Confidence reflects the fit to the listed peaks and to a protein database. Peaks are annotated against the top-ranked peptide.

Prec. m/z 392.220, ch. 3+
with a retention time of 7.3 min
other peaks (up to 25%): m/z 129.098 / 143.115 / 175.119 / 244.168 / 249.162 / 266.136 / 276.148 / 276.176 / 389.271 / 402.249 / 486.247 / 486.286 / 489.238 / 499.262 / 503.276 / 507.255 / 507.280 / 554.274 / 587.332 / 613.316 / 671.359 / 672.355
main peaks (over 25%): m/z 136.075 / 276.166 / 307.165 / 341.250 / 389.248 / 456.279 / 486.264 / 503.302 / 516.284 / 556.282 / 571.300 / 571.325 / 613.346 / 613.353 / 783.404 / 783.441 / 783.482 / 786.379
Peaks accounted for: 175.119 -> y(1) +R | 276.166 -> y(2) +T | 389.248 -> y(3) +I | 503.302 -> y(4) +N | 341.250 -> b(3) +KVI | 456.279 -> b(4) +D | 571.300 -> b(5) +D | 672.355 -> b(6) +T | 486.264 -> y(4)-NH3 | 554.274 -> b(5)-NH3
Candidate: KVIDDTNITR, very strong
Molecular formula: C49H87N15O18
Theoretical neutral mass: 1173.6354 Da
Cleavages seen: 7 of 9
Protein match: Keratin, type I cytoskeletal 18 (KRT18, P05783)
Residues: 187-196
Precursor neutral mass: 1173.638 Da

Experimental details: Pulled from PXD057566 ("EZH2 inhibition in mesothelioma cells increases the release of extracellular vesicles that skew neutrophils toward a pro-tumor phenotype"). Sample: Homo sapiens. Sample details: strain: MSTO-211H; health: malignant pleural mesothelioma; material: spheroid cell lysate; treatment: untreated control; time: 72 h; setting: multicellular spheroids; method: micro-LC C18, TripleTOF 5600+, positive mode. The protease here was trypsin.